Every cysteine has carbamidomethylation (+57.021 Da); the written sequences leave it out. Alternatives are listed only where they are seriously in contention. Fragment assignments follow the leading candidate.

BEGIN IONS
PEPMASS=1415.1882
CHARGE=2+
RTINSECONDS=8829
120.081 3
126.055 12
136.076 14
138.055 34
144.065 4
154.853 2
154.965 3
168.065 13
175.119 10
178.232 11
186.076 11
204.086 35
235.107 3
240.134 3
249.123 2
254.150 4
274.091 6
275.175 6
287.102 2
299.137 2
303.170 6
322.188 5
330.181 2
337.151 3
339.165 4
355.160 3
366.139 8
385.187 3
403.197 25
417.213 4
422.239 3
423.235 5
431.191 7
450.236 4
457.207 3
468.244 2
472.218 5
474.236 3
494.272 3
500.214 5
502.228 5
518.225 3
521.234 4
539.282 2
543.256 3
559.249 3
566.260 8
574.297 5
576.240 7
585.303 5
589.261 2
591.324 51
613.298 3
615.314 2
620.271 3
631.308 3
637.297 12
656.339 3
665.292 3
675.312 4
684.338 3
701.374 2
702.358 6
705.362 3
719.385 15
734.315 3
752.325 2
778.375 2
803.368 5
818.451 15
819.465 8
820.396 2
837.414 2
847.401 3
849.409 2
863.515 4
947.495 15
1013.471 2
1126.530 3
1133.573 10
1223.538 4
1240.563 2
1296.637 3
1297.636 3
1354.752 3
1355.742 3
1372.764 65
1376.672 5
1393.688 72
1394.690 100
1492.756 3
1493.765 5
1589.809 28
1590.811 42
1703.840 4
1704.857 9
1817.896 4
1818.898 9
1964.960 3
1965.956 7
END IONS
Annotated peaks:
y1+ +R 175.119
y2+ +F 322.188
y3+ +T 423.235
y4+ +A 494.272
y5+ +P 591.324
y6+ +Q 719.385
y7+ +V 818.451
y8+ +E 947.495
y9+ +W 1133.573
y10+ +Y 1296.637
y11+ +P 1393.688
y12+ +V 1492.756
y13+ +P 1589.809
y14+ +N 1703.840
y15+ +N 1817.896
y16+ +F 1964.960
b2+ +AY 235.107
b6+ 665.292
b7+ +S 752.325
b10+ +LFN 1126.530
b11+ +N 1240.563
y5-NH3+ 574.297
y6-H2O+ 701.374
y6-NH3+ 702.358
y11-NH3+ 1376.672
b7-H2O+ 734.315
b8-H2O+ 847.401
b11-NH3+ 1223.538
a6+ 637.297
N[-17.0265]GIS internal 355.160
PATF internal 417.213
YN[-17.0265]GI internal 431.191
WEVQ internal 543.256
PYWEV internal 675.312
PYWEVQ internal 803.368
immonium F 120.081
immonium Y 136.076
y10+ 13C 1297.636
y11+ 13C 1394.690
y12+ 13C 1493.765
y13+ 13C 1590.811
y15+ 13C 1818.898
Sequence: AYYN[-17.0265]GISLFNNPVPYWEVQPATFR
Certainty: 0.70
Alternatives: something else (confidence 0.30)
Observed mass: 2828.362 Da

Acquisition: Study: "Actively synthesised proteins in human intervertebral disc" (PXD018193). The sample was obtained from Homo sapiens. Recorded for this sample: material: annulus fibrosus; treatment: ex vivo explant culture with heavy arginine and lysine in hypoxia (1% oxygen); time: 7 days; medium: arginine- and lysine-free alpha-MEM with 10% dialysed FBS, Arg6 and Lys4. enzyme=trypsin. MS/MS on Orbitrap Fusion Lumos, fragmentation by HCD.